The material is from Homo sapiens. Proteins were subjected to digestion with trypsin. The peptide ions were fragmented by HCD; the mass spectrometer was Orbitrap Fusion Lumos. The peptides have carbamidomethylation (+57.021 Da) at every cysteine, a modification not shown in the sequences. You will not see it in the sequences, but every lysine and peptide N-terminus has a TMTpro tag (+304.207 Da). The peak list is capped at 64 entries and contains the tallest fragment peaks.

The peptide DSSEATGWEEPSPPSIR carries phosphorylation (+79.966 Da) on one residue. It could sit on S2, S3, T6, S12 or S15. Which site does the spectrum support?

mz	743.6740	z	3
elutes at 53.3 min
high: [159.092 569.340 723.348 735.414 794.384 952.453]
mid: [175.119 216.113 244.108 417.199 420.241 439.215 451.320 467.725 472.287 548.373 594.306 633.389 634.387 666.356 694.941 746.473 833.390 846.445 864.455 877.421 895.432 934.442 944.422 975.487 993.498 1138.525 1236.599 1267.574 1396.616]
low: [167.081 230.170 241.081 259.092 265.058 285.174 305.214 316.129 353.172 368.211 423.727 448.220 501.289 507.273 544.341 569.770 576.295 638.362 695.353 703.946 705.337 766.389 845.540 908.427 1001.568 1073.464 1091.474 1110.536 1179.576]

Checked against y5²⁺ at 285.174, y4 at 472.287 and y5 at 569.340: S12 fits, no fit for S15. For y7 at 833.390, b6 at 895.432 and b7 at 952.453, S12 gives a match and placement on T6 gives none. The fragment evidence, b4 at 723.348, b5 at 794.384 and b7 at 952.453, agrees with S12 but not with S3. S12 carries the modification: DSSEATGWEEPS[Phospho]PPSIR.

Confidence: 99%
Annotation:
| m/z | ion |
|---|---|
| 159.09 | W immonium |
| 175.12 | y1 |
| 216.11 | internal GW-CO |
| 241.08 | internal EE-H2O |
| 244.11 | internal GW |
| 259.09 | internal EE |
| 265.06 | internal PS[Phospho] |
| 285.17 | y5²⁺ |
| 305.21 | whole tag |
| 316.13 | internal WE |
| 368.21 | y7-H3PO4²⁺ |
| 417.20 | y7²⁺ |
| 420.24 | b1 |
| 472.29 | y4 |
| 507.27 | b2 |
| 569.34 | y5 |
| 576.30 | b3-H2O |
| 594.31 | b3 |
| 638.36 | y6-H3PO4 |
| 695.35 | a4 |
| 705.34 | b4-H2O |
| 723.35 | b4 |
| 735.41 | y7-H3PO4 |
| 766.39 | a5 |
| 794.38 | b5 |
| 833.39 | y7 |
| 864.46 | y8-H3PO4 |
| 877.42 | b6-H2O |
| 895.43 | b6 |
| 934.44 | b7-H2O |
| 944.42 | y8-H2O |
| 952.45 | b7 |
| 993.50 | y9-H3PO4 |
| 1073.46 | y9-H2O |
| 1091.47 | y9 |
| 1110.54 | a8 |
| 1138.53 | b8 |
| 1179.58 | y10-H3PO4 |
| 1236.60 | y11-H3PO4 |
| 1267.57 | b9 |
| 1396.62 | b10 |